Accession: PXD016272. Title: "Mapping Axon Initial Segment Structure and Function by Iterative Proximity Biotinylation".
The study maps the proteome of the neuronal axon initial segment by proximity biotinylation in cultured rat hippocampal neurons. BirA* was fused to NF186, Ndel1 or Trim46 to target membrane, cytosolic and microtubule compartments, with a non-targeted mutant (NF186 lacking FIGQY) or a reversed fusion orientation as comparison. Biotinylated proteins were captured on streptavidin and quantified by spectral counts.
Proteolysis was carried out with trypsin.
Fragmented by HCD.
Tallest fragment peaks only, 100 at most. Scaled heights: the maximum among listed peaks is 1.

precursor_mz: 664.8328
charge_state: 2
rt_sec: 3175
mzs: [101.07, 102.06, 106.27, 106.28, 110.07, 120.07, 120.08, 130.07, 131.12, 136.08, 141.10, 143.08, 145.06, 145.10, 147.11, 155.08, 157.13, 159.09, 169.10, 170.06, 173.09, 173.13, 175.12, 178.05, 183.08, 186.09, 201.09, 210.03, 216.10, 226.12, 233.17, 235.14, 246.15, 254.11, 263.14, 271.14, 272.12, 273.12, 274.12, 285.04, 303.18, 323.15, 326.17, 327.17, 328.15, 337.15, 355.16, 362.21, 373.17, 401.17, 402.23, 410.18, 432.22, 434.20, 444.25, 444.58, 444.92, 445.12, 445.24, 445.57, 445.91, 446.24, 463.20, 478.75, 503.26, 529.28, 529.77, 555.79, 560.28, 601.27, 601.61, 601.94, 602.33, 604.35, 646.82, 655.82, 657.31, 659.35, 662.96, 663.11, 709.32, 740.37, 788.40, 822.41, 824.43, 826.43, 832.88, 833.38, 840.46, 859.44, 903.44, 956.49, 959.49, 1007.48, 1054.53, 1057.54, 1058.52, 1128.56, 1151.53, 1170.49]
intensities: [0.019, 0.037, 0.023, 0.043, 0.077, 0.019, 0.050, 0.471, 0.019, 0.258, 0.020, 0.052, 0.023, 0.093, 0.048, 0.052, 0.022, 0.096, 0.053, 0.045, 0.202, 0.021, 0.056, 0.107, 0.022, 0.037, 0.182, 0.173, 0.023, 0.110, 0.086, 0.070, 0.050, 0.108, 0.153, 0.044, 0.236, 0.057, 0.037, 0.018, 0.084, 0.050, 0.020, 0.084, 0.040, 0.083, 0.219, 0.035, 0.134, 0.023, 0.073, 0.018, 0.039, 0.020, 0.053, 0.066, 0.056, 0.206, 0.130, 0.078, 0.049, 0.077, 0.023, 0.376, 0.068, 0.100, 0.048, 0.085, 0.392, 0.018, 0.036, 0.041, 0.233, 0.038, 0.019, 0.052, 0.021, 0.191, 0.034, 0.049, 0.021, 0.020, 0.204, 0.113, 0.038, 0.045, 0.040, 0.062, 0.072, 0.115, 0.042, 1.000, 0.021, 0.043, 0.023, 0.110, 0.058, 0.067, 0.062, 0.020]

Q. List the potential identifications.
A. EAATPAWGLEQR
Estimated probability: 0.99

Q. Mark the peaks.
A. y1 175.12, y2 303.18, y3 432.22, y5 602.33, y6 788.40, y7 859.44, y8 956.49, y8++ 478.75, y9 1057.54, y9++ 529.28, b2 201.09, b3 272.12, b4 373.17, y10-H2O++ 555.79, b2-H2O 183.08, b3-H2O 254.11, b4-H2O 355.16, b7-H2O 709.32, a1 102.06, a2 173.09, precursor-H2O++ 655.82, int(PA-CO) 141.10, int(AA) 143.08, int(PA) 169.10, Imm-Q 101.07, Imm-W 159.09

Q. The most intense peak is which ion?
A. m/z 956.49, ion y8, the last 8 residues (PAWGLEQR), charge 1+.

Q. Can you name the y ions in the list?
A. y1, y2, y3, y5, y6, y7, y8 and y9.

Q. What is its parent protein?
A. Protein CUSTOS (Custos, Q5I034), residues 29 to 40 (shared; other genes: 2).

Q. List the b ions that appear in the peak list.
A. b2, b3 and b4.